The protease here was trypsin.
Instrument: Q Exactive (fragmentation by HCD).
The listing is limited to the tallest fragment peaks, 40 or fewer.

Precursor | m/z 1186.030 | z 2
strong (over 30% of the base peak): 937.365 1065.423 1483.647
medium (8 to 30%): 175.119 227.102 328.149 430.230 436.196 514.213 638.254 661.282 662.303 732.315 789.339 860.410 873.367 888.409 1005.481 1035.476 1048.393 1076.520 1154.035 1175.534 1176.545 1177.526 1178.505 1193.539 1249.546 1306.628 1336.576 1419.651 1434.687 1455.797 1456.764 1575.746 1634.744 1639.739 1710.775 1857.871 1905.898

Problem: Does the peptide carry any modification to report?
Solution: Affirmative: oxidation on M20.

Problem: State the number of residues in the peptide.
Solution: The peptide has 23 residues.

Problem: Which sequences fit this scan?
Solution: PETGEFAGVFSAIQPSDSDM[Oxidation]GGR [99%]

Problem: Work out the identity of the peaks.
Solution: 175.119 -> y1, 227.102 -> b2, 328.149 -> b3, 436.196 -> y4, 514.213 -> b5, 638.254 -> y6, 661.282 -> b6, 732.315 -> b7, 789.339 -> b8, 860.410 -> a9, 873.367 -> y9-CH4SO, 888.409 -> b9, 937.365 -> y9, 1035.476 -> b10, 1048.393 -> y10-NH3, 1065.423 -> y10, 1154.035 -> precursor-CH4SO++, 1175.534 -> b12-H2O, 1176.545 -> b12-H2O iso1, 1178.505 -> y11, 1193.539 -> b12, 1249.546 -> y12, 1306.628 -> b13, 1336.576 -> y13, 1419.651 -> y14-CH4SO, 1434.687 -> b14, 1483.647 -> y14, 1575.746 -> y16-CH4SO, 1639.739 -> y16, 1710.775 -> y17

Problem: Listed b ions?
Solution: b2, b3, b5, b6, b7, b8, b9, b10, b12, b13 and b14.